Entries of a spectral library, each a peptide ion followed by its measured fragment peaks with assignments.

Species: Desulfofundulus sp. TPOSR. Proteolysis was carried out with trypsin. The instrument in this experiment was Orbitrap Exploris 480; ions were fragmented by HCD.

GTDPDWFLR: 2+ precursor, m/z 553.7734
131.082 18 a2+
141.067 40 b2-H2O+
143.119 101
159.077 18 b2+
171.114 79
175.120 14 y1+
183.150 19
186.088 18
200.141 29
211.145 19
213.088 14
228.135 38
239.177 25
256.094 30 b3-H2O+
257.162 33
271.178 107 y2-NH3+
285.158 204
299.173 119
327.206 29
353.221 22
354.744 86
370.247 159
385.260 18
398.242 44
417.221 51 y6++
435.276 21 y3+
463.306 20
480.332 53
498.343 45
595.395 17
611.428 23
621.356 42 y4+
708.481 999
736.380 29 y5+
821.568 14
833.436 99 y6+
878.578 19
935.608 136
948.468 21 y7+
1006.645 37
Estimated confidence: strong

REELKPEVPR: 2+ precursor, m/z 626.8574
110.072 288
120.081 170
129.103 459
136.077 89
149.678 61
157.109 126 y1-H2O+
175.121 344 y1+
214.754 58
237.129 66
254.700 68
255.146 130 y2-NH3+
272.173 92 y2+
367.443 60
371.240 363 y3+
415.198 112 b3+
596.837 97
597.338 203 y5+
598.365 126
599.358 117
605.841 83
608.352 78
609.337 128
617.830 107
618.343 999 p-NH3++
656.377 164 b5+
748.341 72
751.857 82
771.443 132
805.365 82
825.407 86
826.329 65
838.521 104 y7+
876.401 76
882.473 415 b7+
967.567 84 y8+
981.550 194 b8+
982.539 67
987.518 71
1096.602 129 y9+
1193.679 84
Estimated confidence: very strong